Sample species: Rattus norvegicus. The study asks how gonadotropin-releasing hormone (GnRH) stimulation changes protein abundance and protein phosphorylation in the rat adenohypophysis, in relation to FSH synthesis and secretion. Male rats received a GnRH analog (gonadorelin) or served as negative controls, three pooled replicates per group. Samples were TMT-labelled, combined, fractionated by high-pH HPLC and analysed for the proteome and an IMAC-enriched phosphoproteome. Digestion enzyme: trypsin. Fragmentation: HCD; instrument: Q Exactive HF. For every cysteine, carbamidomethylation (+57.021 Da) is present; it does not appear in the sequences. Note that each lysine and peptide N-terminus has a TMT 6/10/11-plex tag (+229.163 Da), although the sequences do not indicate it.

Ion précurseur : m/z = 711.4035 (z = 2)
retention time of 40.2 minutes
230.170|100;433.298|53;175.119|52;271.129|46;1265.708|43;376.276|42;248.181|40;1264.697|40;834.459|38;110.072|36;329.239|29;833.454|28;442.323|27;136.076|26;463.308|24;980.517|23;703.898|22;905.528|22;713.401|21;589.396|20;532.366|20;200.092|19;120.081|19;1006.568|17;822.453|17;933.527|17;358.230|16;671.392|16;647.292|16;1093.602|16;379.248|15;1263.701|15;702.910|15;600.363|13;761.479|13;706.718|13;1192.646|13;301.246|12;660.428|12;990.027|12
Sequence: GALEAYVQSVR
Chance of being right: 99%
Modifications: only the fixed ones
Molecular formula: C60[13C]4H105N16[15N]O19
Theoretical neutral mass: 1420.7877 Da
Mass error: +3.3 ppm
Cleavages seen: 6 of 10
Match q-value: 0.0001
Organism: Rattus norvegicus
Labelled peaks:
136.076 imm Y
175.119 y1
230.170 cleaved tag
358.230 b2
600.363 b4
671.392 b5
822.453 y7
834.459 b6
905.528 a7
933.527 b7